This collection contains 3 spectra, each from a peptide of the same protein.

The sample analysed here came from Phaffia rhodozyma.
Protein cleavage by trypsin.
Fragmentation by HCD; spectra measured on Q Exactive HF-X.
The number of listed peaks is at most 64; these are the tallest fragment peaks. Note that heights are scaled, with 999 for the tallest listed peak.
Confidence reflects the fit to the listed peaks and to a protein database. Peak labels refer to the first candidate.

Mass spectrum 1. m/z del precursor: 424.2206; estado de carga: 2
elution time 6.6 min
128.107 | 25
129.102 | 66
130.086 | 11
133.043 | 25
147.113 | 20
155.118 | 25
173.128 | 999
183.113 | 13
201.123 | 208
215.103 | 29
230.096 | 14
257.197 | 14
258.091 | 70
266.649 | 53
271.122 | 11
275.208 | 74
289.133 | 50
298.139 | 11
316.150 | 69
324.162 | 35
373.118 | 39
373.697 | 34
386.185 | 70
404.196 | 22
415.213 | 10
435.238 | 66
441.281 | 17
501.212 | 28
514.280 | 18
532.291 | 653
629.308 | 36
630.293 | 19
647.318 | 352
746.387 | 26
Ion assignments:
- 147.113: y1 +K
- 275.208: y2 +K
- 435.238: y3 +C[+57.0215]
- 532.291: y4 +P
- 266.649: y4(2+)
- 647.318: y5 +D
- 324.162: y5(2+)
- 746.387: y6 +V
- 373.697: y6(2+)
- 201.123: b2 +TV
- 316.150: b3 +D
- 129.102: y1-H2O
- 130.086: y1-NH3
- 257.197: y2-H2O
- 514.280: y4-H2O
- 629.308: y5-H2O
- 630.293: y5-NH3
- 183.113: b2-H2O
- 298.139: b3-H2O
- 173.128: a2
- 415.213: p-H2O(2+)
- 215.103: VD internal
- 230.096: PC[+57.0215]-CO internal
- 258.091: PC[+57.0215] internal
- 289.133: C[+57.0215]K internal
- 373.118: DPC[+57.0215] internal
- 386.185: PC[+57.0215]K internal
- 501.212: DPC[+57.0215]K internal
- 133.043: Imm-C(cam)
Plausible peptides:
1) TVDPC[+57.0215]KK, probability 0.99

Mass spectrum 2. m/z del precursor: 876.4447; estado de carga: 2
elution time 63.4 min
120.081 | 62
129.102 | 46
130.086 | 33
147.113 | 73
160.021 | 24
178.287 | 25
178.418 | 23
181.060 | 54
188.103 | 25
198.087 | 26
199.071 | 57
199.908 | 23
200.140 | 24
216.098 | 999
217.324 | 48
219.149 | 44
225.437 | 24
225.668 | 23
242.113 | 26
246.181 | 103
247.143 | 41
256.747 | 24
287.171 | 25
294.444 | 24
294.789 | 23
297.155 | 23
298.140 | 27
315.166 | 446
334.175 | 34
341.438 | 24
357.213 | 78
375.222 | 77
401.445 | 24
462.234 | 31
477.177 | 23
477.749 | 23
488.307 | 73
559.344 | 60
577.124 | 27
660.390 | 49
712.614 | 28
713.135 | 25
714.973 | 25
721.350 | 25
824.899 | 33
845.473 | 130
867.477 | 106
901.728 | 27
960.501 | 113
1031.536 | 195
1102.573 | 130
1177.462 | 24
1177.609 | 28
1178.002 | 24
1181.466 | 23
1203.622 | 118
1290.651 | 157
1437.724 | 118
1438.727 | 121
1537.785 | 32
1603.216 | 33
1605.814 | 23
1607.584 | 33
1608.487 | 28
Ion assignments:
- 147.113: y1 +K
- 246.181: y2 +V
- 375.222: y3 +E
- 488.307: y4 +I
- 559.344: y5 +A
- 660.390: y6 +T
- 845.473: y8 +GQ
- 960.501: y9 +D
- 1031.536: y10 +A
- 1102.573: y11 +A
- 1203.622: y12 +T
- 1290.651: y13 +S
- 1437.724: y14 +F
- 216.098: b2 +SQ
- 315.166: b3 +V
- 462.234: b4 +F
- 721.350: b7 +STA
- 129.102: y1-H2O
- 130.086: y1-NH3
- 357.213: y3-H2O
- 198.087: b2-H2O
- 199.071: b2-NH3
- 297.155: b3-H2O
- 298.140: b3-NH3
- 188.103: a2
- 287.171: a3
- 219.149: VF-CO internal
- 247.143: VF internal
- 334.175: VFS internal
- 120.081: Imm-F
- 1438.727: y14 M+1
Plausible peptides:
1) SQVFSTAADGQTAIEVK, probability 0.99

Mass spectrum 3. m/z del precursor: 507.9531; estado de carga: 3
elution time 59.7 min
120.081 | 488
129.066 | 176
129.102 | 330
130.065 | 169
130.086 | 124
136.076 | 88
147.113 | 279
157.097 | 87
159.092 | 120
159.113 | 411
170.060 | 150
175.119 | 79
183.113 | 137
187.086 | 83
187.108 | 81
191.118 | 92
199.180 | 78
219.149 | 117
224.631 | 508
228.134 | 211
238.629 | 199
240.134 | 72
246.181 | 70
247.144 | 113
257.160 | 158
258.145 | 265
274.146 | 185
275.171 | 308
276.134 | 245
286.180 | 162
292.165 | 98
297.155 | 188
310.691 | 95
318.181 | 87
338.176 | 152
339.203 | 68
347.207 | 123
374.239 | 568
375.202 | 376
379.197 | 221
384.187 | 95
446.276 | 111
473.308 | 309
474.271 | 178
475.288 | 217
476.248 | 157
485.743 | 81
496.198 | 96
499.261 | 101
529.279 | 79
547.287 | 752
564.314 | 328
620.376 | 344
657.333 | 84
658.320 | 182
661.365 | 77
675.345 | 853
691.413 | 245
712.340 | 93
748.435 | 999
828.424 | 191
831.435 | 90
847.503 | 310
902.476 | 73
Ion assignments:
- 147.113: y1 +K
- 275.171: y2 +Q
- 374.239: y3 +V
- 473.308: y4 +V
- 620.376: y5 +F
- 310.691: y5(2+)
- 691.413: y6 +A
- 748.435: y7 +G
- 847.503: y8 +V
- 292.165: b2 +KY
- 379.197: b3 +S
- 476.248: b4 +P
- 238.629: b4(2+)
- 547.287: b5 +A
- 274.146: b5(2+)
- 675.345: b6 +Q
- 338.176: b6(2+)
- 831.435: b8 +VG
- 902.476: b9 +A
- 129.102: y1-H2O
- 130.086: y1-NH3
- 257.160: y2-H2O
- 258.145: y2-NH3
- 529.279: b5-H2O
- 657.333: b6-H2O
- 658.320: b6-NH3
- 129.066: GA internal
- 157.097: VG internal
- 219.149: FV-CO internal
- 228.134: QV internal
- 247.144: FV internal
- 276.134: GAF internal
- 297.155: PAQ internal
- 318.181: AFV internal
- 375.202: VGAF internal
- 384.187: SPAQ internal
- 474.271: FVVQ internal
- 120.081: Imm-F
- 136.076: Imm-Y
Plausible peptides:
1) KYSPAQVGAFVVQK, probability 0.99

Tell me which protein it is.
Iron-sulfur cluster biogenesis chaperone, mitochondrial (A0A0F7SJ87).

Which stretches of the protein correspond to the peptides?
KYSPAQVGAFVVQK (115-128), TVDPCKK (317-323), SQVFSTAADGQTAIEVK (424-440).

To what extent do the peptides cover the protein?
Sequence coverage is 6% (38 of 635 residues).